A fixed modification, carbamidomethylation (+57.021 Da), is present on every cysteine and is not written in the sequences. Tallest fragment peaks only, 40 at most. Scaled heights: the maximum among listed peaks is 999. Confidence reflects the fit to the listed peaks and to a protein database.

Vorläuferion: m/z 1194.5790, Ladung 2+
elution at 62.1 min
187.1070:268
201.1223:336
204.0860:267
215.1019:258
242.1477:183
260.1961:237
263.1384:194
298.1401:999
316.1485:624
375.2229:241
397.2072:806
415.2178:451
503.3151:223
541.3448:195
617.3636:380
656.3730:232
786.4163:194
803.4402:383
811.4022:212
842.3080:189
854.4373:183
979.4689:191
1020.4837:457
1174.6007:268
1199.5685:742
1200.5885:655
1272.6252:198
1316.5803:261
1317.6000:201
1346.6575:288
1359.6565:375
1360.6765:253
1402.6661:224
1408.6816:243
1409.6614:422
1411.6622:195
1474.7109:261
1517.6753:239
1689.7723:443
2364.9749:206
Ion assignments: 260.1961 is y2 | 375.2229 is y3 | 617.3636 is y5 | 803.4402 is y6 | 1402.6661 is y12 | 215.1019 is b2 | 316.1485 is b3 | 415.2178 is b4 | 786.4163 is y6-NH3 | 298.1401 is b3-H2O | 397.2072 is b4-H2O | 187.1070 is a2 | 201.1223 is int. VT | 242.1477 is int. LQ
Best hit: DVTVLQNTDGNNNEAWAK[Carbamyl]DLK
How sure: medium
Neutral mass: 2387.143 Da

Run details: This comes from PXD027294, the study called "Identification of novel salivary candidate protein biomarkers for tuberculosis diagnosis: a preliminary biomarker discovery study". Sample organism: Homo sapiens. The protein sample was treated with trypsin for digestion. Instrument: Q Exactive, HCD.